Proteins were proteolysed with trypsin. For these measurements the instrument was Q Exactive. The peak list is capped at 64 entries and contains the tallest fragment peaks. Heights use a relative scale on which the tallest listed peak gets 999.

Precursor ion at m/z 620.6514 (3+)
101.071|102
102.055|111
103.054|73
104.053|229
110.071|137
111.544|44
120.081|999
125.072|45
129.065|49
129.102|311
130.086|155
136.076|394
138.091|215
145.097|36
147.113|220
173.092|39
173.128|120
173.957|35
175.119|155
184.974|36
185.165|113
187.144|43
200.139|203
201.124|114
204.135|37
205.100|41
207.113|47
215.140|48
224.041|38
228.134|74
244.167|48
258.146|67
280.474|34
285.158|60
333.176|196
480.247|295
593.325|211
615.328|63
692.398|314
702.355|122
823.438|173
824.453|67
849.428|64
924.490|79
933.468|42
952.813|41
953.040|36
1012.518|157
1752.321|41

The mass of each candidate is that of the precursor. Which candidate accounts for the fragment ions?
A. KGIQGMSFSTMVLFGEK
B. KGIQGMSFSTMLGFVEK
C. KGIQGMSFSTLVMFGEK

The answer is A. Matched b and y ions stand at 10 for A, 7 for B and 8 for C.

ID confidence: almost certain
Fragment ions: 120.081: imm F | 692.398: y6 | 129.102: y1-18 | 480.247: y4 | 104.053: imm M | 147.113: y1 | 593.325: y5 | 333.176: y3 | 823.438: y7 | 130.086: y1-17 | 702.355: b7 | 102.055: imm E | 101.071: imm Q | 924.490: y8 | 258.146: y2-18 | 849.428: b8 | 615.328: b6